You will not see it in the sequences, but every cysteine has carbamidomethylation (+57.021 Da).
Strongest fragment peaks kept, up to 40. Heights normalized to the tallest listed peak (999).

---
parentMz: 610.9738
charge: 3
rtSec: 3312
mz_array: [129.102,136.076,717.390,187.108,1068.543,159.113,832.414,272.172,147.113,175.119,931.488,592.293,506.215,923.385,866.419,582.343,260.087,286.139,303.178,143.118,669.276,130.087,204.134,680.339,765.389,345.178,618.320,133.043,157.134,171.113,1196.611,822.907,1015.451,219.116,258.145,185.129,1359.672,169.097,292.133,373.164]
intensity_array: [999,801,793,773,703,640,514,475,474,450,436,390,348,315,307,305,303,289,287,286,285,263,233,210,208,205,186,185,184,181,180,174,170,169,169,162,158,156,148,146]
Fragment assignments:
| m/z | ion |
|---|---|
| 129.102 | y1-H2O |
| 130.087 | y1-NH3 |
| 136.076 | immonium Y |
| 143.118 | int GI-CO |
| 147.113 | y1 |
| 159.113 | a2 |
| 169.097 | b2-H2O |
| 171.113 | int GI |
| 187.108 | b2 |
| 204.134 | y2 |
| 260.087 | int SDG |
| 286.139 | int DGI |
| 618.320 | y5 |
| 680.339 | y11^2+ |
| 717.390 | y6 |
| 765.389 | y13^2+ |
| 822.907 | y14^2+ |
| 832.414 | y7 |
| 866.419 | y15^2+ |
| 931.488 | y8 |
| 1068.543 | y9 |
| 1196.611 | y10 |
| 1359.672 | y11 |
Assignment: VSDGIYQHVDVREEGK
Reliability: 99%
PTMs: none
Monoisotopic mass: 1829.8908 Da
Intensity explained: 68%
Cleavages seen: 12 of 15
Protein: Transcription elongation factor SPT6 (SUPT6H, Q7KZ85)
Position in protein: 1373-1388
Measured neutral mass: 1829.900 Da
Stretches of unproven order: G4-I5, R12-E14

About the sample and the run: Organism of origin: Homo sapiens. Sample conditions: material: cell line; strain: OVCAR5. Proteolysis: trypsin. Tandem mass spectra were obtained by HCD.